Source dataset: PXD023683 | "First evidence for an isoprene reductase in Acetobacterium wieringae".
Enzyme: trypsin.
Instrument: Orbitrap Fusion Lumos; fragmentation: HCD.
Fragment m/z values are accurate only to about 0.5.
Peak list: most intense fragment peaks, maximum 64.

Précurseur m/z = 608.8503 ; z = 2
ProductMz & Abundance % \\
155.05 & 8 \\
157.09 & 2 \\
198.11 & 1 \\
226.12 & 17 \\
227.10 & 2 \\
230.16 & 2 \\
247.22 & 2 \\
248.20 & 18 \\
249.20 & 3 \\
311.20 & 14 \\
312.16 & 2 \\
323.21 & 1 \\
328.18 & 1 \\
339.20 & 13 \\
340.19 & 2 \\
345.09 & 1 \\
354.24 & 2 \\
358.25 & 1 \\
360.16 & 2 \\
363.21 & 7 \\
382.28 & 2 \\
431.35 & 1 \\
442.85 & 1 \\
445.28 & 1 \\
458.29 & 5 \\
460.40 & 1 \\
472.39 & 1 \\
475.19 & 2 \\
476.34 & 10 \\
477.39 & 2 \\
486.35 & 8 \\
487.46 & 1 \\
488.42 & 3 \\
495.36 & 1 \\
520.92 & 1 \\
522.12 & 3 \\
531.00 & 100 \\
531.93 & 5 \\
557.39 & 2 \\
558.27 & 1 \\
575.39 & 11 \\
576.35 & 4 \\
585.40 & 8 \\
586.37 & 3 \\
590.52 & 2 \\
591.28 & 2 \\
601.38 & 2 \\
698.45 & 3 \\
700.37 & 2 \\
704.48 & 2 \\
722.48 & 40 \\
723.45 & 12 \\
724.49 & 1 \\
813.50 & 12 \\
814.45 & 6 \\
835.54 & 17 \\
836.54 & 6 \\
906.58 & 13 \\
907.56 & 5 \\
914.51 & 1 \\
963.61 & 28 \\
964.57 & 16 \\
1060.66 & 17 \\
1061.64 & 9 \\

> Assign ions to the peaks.
y2 (248.20), y3 (363.21), y4 (476.34), y5 (575.39), y6 (722.48), y7 (835.54), y8 (906.58), y9 (963.61), y10 (1060.66), y10(2+) (531.00), b2 (157.09), b4 (311.20), b6 (495.36), y4-H2O (458.29), a3 (226.12), y5 iso1 (576.35), y8 iso1 (907.56), y9 iso1 (964.57), y10 iso1 (1061.64)

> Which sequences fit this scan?
GVPGAIFVIDTK (almost certain)

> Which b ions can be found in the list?
b2, b4 and b6.